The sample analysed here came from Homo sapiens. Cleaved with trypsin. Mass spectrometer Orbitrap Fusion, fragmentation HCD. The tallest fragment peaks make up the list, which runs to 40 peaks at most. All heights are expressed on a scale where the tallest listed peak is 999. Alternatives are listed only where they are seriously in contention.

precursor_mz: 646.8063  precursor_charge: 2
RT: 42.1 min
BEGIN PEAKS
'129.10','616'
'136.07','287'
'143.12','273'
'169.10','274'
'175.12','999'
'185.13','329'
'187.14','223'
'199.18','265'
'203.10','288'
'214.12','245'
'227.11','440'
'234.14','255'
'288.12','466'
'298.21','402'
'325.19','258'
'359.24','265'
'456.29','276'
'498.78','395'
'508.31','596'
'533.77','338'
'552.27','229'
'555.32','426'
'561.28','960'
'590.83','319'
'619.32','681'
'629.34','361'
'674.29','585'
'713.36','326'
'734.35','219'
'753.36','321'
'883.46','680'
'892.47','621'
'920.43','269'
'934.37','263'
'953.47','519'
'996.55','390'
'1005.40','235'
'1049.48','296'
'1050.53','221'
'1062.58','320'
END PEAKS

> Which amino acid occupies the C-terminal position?
It is arginine (R).

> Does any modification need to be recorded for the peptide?
No modification to report.

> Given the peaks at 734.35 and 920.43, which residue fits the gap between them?
gap=186.08; residue=tryptophan (W); residue mass=186.08

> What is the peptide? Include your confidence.
SREWDMEALR
Match probability: 99%

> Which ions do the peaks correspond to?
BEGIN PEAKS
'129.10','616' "?"
'136.07','287' "?"
'143.12','273' "?"
'169.10','274' "?"
'175.12','999' "y1"
'185.13','329' "?"
'187.14','223' "?"
'199.18','265' "?"
'203.10','288' "?"
'214.12','245' "?"
'227.11','440' "b2-NH3"
'234.14','255' "?"
'288.12','466' "?"
'298.21','402' "?"
'325.19','258' "?"
'359.24','265' "y3"
'456.29','276' "?"
'498.78','395' "?"
'508.31','596' "?"
'533.77','338' "?"
'552.27','229' "?"
'555.32','426' "?"
'561.28','960' "?"
'590.83','319' "?"
'619.32','681' "y5"
'629.34','361' "?"
'674.29','585' "b5"
'713.36','326' "?"
'734.35','219' "y6"
'753.36','321' "?"
'883.46','680' "?"
'892.47','621' "?"
'920.43','269' "y7"
'934.37','263' "b7"
'953.47','519' "?"
'996.55','390' "?"
'1005.40','235' "b8"
'1049.48','296' "y8"
'1050.53','221' "?"
'1062.58','320' "?"
END PEAKS

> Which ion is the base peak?
Peak at m/z 175.12, assigned y1: the last residue (R), charge 1+.

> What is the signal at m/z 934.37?
m/z 934.37, ion b7, the first 7 residues (SREWDME), charge 1+.